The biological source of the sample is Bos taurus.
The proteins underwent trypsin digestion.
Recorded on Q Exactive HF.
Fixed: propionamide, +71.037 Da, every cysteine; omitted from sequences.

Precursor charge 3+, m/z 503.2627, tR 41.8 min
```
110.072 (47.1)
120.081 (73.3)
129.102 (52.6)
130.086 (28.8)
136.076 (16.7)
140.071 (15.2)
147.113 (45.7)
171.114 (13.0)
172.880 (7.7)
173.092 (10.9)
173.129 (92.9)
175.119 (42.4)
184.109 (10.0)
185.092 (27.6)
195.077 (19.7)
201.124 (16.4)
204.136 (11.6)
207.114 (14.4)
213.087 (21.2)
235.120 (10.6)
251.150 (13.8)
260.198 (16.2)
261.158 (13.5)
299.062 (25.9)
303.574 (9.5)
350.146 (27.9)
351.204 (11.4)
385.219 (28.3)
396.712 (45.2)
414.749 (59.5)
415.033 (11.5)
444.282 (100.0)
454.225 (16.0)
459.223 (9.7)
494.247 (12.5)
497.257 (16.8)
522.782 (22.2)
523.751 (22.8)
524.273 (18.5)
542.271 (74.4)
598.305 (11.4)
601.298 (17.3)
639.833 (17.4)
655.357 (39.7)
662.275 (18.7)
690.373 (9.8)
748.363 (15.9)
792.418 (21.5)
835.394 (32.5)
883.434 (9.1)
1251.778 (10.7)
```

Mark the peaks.
147.113 y1; 260.198 y2; 444.282 y4; 414.749 y7++; 522.782 y9++; 639.833 y11++; 690.373 y12++; 129.102 y1-H2O; 130.086 y1-NH3; 213.087 b2-NH3; 662.275 b6-H2O; 523.751 b9-H2O++; 497.257 parent-H2O+++; 385.219 DIR internal; 120.081 immonium F

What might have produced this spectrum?
#1 QTSFTDIRDPSLK | 99%